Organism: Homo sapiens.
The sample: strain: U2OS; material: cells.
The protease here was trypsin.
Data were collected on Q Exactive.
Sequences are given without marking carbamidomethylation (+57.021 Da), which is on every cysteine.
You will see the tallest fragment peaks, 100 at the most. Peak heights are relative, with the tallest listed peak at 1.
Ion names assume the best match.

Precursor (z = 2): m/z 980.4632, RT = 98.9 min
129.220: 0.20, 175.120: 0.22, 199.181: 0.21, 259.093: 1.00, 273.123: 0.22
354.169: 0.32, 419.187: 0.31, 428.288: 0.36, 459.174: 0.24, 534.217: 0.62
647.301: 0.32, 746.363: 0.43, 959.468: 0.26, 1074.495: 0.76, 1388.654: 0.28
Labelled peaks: 175.120 [y_1], 419.187 [y_3], 534.217 [y_4], 647.301 [y_5], 746.363 [y_6], 959.468 [y_8], 1074.495 [y_9], 1388.654 [y_12], 259.093 [b_2], 273.123 [y_2-NH3], 354.169 [b_3-H2O]
Interpretation: EEIEASNIDNVVLDEDR 99%
Modifications: none | Cleavages seen: 9 of 16 | Source protein: Transcription elongation factor SPT5 (SUPT5H, O00267) | Location: 103-119 | Observed mass: 1958.912 Da